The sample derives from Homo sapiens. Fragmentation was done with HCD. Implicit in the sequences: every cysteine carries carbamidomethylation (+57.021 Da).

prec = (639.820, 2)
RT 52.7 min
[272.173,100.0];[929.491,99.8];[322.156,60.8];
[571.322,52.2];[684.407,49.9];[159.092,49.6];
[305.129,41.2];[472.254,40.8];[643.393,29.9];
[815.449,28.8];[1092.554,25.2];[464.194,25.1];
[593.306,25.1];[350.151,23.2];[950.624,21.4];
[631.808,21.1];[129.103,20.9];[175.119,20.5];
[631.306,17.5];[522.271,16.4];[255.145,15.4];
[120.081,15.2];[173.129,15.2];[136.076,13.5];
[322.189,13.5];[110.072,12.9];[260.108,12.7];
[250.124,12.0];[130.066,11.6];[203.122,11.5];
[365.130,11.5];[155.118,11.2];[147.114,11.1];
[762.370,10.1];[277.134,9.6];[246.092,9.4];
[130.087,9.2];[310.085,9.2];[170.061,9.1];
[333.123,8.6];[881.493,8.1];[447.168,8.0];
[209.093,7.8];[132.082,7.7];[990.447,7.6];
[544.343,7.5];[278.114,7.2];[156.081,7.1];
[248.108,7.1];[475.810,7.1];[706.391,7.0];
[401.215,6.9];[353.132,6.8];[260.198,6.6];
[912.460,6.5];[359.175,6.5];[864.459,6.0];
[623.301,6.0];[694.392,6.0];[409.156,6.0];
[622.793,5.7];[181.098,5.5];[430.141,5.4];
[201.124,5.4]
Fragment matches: 136.076 -> immonium Y; 159.092 -> immonium W; 175.119 -> y1; 246.092 -> internal NM; 255.145 -> y2-NH3; 272.173 -> y2; 278.114 -> internal YN; 322.156 -> a2; 350.151 -> b2; 359.175 -> internal NML; 401.215 -> y3; 409.156 -> internal YNM; 447.168 -> b3-NH3; 464.194 -> b3; 472.254 -> y4; 571.322 -> y5; 631.306 -> precursor-NH3 2+; 631.808 -> precursor-NH3 2+ M+1; 684.407 -> y6; 815.449 -> y7; 912.460 -> y8-NH3; 929.491 -> y8; 990.447 -> b8-NH3; 1092.554 -> y9
Proposed sequence: WYNMLVAEPR
Estimated probability: 99%
Other contenders: none in contention
Chemical formula: C59H87N15O15S
Calculated mass: 1277.6227 Da
Explained intensity: 60%
Bond coverage: 9 of 9
Organism: Homo sapiens
Order taken from the database: none